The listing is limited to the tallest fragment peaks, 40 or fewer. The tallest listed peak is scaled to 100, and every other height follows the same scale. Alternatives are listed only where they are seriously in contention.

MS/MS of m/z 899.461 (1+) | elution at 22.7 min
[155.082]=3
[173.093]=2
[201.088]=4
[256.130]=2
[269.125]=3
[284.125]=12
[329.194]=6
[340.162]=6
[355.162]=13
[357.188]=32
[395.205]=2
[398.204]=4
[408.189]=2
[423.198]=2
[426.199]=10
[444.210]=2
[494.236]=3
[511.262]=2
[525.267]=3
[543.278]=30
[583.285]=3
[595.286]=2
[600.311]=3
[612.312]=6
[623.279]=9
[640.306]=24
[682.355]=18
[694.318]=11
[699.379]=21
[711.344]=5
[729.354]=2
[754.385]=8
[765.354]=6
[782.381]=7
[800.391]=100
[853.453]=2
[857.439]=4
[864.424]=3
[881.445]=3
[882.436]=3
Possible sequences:
1. AERPGEAAV: secure, 99%
Formula: C37H62N12O14 | Explained intensity: 63% | Cleavages seen: 6 of 8 | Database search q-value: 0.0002 | Source protein: Myristoylated alanine-rich C-kinase substrate (MARCKS, P29966) | Species: Homo sapiens | Measured neutral mass: 898.454 Da
Annotated peaks:
y6	543.278
y7	699.379
b2	201.088
b3	357.188
b5	511.262
b6	640.306
b7	711.344
b8	782.381
y6-H2O	525.267
y7-NH3	682.355
b5-NH3	494.236
b6-NH3	623.279
b7-NH3	694.318
b8-NH3	765.354
a2	173.093
a3	329.194
a6	612.312
a8	754.385
parent-H2O	881.445
parent-NH3	882.436
internal PG	155.082
internal PGE	284.125
internal PGEA	355.162
internal PGEAA	426.199

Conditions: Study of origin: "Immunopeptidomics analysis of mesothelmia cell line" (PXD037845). Sample species: Homo sapiens. No enzymatic digestion preceded the measurement of these peptides. Note that the instrument was Orbitrap Fusion.